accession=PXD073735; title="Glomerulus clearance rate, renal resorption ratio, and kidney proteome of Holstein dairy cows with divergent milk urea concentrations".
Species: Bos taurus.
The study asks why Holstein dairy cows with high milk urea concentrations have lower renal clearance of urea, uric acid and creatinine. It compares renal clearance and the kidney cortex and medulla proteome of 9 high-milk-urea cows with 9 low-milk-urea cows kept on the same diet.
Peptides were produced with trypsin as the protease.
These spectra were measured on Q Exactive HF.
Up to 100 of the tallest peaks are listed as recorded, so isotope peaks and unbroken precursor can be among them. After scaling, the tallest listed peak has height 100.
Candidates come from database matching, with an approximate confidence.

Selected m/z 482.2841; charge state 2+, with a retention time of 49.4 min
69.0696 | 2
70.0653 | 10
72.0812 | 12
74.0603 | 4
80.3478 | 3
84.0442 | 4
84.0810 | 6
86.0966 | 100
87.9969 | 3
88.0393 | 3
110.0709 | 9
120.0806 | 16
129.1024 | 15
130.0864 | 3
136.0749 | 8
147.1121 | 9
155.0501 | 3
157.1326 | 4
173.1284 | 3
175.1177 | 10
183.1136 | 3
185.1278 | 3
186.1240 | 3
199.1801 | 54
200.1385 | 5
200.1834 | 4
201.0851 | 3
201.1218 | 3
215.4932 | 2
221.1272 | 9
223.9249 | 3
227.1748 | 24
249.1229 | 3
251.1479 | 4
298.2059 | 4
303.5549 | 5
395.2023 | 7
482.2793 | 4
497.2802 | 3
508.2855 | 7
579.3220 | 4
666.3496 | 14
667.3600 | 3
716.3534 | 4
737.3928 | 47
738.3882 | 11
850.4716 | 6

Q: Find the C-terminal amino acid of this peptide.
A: That is arginine (R).

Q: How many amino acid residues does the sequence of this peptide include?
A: It contains 9 residues.

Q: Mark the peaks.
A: imm. L/I at 86.0966 | a(2) at 199.1801 | y(7) at 737.3928 | b(2) at 227.1748 | y(6) at 666.3496 | y(1) at 175.1177 | imm. Y at 136.0749 | y(3) at 395.2023 | y(4) at 508.2855 | y(8) at 850.4716 | y(5) at 579.3220 | precursor^2 at 482.2793 | b(3) at 298.2059 | int. LA-CO at 157.1326 | a(2) 13C at 200.1834 | int. LA at 185.1278

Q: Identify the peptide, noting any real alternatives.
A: LLASALGYR (prob. 0.99)

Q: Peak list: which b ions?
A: b2 and b3.

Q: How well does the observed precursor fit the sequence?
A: The theoretical value, m/z 482.2847, yields a relative error of -1.3 ppm.